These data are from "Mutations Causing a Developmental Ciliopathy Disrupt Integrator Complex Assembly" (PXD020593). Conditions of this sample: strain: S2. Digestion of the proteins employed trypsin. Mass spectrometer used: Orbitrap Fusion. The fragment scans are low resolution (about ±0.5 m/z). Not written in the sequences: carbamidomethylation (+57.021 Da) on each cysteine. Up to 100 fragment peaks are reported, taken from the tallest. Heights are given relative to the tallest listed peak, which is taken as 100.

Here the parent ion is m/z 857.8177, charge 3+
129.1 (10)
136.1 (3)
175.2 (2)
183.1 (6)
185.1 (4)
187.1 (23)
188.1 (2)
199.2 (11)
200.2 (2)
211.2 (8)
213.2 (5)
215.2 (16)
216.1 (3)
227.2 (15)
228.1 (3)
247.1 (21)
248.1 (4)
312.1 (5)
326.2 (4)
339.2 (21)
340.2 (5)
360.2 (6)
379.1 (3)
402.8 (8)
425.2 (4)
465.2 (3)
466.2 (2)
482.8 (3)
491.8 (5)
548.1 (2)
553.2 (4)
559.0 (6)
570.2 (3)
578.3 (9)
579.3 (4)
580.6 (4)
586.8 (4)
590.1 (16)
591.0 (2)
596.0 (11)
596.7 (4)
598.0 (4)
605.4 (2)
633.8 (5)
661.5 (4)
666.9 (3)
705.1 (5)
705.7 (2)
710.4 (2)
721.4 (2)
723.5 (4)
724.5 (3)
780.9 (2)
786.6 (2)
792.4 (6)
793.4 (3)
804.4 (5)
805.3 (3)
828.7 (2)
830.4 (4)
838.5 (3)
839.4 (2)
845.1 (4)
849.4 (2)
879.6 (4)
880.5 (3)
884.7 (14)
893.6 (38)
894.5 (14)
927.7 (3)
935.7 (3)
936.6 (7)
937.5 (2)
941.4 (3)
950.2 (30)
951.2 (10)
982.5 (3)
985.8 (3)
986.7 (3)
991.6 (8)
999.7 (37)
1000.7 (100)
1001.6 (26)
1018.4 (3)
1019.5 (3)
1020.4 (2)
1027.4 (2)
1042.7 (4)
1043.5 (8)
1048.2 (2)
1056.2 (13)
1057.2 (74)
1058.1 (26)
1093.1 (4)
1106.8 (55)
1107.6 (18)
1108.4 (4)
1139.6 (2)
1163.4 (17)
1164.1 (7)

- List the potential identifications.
  TLPIKPAAPEPSSRPIESQIVILD
ID confidence: very high

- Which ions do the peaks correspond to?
  187.1 a2, 215.2 b2, 247.1 y2, 312.1 b3, 360.2 y3, 425.2 b4, 596.0 b17^3+, 721.4 b7, 792.4 b8, 793.4 b8 M+1, 1000.7 b19^2+, 1057.2 b20^2+, 1106.8 b21^2+, 1163.4 b22^2+

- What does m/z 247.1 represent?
  m/z 247.1 represents y2, namely the last 2 residues (LD), charge 1+.

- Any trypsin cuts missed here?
  No site was missed.

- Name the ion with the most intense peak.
  m/z 1000.7 is assigned as b19^2+, that is, the first 19 residues (TLPIKPAAPEPSSRPIESQ), charge 2+.